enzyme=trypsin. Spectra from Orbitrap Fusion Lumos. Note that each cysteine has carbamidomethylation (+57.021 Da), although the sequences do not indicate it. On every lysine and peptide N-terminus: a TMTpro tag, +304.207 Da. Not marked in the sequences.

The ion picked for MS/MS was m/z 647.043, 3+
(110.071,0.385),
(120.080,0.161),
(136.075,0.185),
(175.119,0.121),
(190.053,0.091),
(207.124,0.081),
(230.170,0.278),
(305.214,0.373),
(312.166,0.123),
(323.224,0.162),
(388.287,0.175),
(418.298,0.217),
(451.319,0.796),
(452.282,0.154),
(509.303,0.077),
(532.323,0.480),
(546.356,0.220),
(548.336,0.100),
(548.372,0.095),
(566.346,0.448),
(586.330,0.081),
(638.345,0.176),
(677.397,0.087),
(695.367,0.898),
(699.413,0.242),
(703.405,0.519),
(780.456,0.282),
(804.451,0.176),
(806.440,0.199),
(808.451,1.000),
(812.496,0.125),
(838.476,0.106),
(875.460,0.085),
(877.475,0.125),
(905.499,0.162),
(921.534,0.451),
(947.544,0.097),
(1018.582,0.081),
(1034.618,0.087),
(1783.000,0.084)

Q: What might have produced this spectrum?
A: FGEGIIITTHDK (99%)

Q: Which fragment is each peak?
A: 451.319 y1 +K, 566.346 y2 +D, 703.405 y3 +H, 804.451 y4 +T, 905.499 y5 +T, 1018.582 y6 +I, 452.282 b1 +F, 509.303 b2 +G, 638.345 b3 +E, 695.367 b4 +G, 808.451 b5 +I, 921.534 b6 +I, 1034.618 b7 +I, 548.336 y2-H2O, 780.456 a5, 110.071 imm. H, 120.080 imm. F, 305.214 intact tag